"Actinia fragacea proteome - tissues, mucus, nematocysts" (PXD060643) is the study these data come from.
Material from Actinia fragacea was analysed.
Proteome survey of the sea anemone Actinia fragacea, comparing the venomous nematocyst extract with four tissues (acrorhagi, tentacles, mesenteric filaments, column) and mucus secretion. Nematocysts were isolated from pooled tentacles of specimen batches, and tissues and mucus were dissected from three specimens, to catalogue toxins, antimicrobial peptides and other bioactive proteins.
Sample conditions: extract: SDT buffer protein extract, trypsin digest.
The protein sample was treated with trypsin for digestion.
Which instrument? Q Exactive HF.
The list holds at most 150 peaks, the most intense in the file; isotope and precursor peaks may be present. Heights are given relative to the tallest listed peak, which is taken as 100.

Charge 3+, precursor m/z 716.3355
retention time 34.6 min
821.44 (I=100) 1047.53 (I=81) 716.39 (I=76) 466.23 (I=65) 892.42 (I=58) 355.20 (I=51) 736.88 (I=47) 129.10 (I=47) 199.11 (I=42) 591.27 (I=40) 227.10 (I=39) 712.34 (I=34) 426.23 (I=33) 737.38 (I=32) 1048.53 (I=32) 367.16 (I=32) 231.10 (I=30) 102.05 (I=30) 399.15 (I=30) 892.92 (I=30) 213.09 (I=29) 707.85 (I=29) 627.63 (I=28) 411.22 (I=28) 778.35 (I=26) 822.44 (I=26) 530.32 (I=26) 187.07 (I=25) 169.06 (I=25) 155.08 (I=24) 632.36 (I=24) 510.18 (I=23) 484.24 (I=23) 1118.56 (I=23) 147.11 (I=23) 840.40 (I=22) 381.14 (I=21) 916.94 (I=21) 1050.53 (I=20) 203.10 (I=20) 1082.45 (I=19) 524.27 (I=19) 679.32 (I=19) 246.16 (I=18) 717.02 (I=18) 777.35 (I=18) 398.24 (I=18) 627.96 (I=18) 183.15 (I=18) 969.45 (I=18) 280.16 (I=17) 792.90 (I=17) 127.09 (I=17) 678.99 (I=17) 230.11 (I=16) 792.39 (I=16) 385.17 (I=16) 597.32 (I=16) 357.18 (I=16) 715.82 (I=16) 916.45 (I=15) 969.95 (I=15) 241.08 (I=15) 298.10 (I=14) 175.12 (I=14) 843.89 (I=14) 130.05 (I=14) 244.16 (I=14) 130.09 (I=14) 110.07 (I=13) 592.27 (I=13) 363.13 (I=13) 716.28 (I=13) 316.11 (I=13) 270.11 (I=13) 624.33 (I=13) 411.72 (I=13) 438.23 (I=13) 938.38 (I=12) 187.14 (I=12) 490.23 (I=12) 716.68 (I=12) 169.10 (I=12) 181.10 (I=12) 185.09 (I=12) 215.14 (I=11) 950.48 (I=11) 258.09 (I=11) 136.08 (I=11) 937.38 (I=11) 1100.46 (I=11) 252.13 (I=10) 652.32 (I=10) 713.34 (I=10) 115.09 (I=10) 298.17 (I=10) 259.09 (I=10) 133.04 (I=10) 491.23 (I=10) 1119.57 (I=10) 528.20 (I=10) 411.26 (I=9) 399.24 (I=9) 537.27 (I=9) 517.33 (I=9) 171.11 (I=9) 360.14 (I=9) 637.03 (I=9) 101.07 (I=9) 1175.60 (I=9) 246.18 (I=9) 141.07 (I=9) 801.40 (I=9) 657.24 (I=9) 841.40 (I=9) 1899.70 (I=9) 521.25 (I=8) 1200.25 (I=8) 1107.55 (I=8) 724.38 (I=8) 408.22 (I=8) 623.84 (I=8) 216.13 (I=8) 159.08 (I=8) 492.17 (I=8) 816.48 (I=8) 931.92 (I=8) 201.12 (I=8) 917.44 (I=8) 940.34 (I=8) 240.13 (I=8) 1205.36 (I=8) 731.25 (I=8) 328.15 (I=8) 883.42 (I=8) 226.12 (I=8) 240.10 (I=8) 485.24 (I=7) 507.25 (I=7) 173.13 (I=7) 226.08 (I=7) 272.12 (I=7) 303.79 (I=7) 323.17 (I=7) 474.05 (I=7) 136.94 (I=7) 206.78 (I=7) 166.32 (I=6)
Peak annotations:
ion	m/z
y1 +K	147.11
y2 +V	246.18
y6	724.38
y7 +P	821.44
y7 2+	411.22
y8 +E	950.48
y9 +P	1047.53
y9 2+	524.27
y10 +A	1118.56
y11 2+ +K	623.84
y13 2+ +PE	736.88
y14 2+ +E	801.40
y16 2+ +TE	916.45
b2 +EG	187.07
b3 +E	316.11
b10	1100.46
y1-H2O	129.10
y1-NH3	130.09
y14-H2O 2+	792.39
y14-NH3 2+	792.90
b2-H2O	169.06
b3-H2O	298.10
b4-H2O	399.15
b5-H2O	528.20
b6-H2O	657.24
b10-H2O	1082.45
a1	102.05
a2	159.08
internal-EPT	328.15
internal-PEK	355.20
internal-ETE	360.14
internal-PEKA	426.23
internal-EPEK	484.24
internal-PEKAPE	652.32
y7 2+ iso1	411.72
internal-EPEK iso1	485.24
y13 2+ iso1	737.38
y7 iso1	822.44
y16 2+ iso1	916.94
y16 2+ iso2	917.44
y9 iso1	1048.53
y10 iso1	1119.57
Top hit: EGETEEPEKAPEPTEFTVK (90%)
Molecular formula: C93H143N21O37
Bond coverage: 12 of 18
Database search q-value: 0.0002
Protein match: 39S ribosomal protein L12, mitochondrial-like (LOC116304913, A0A6P8IX02)
Residues whose order the peaks leave open: E1-G2, T4-E5, P7-E8, T14-T17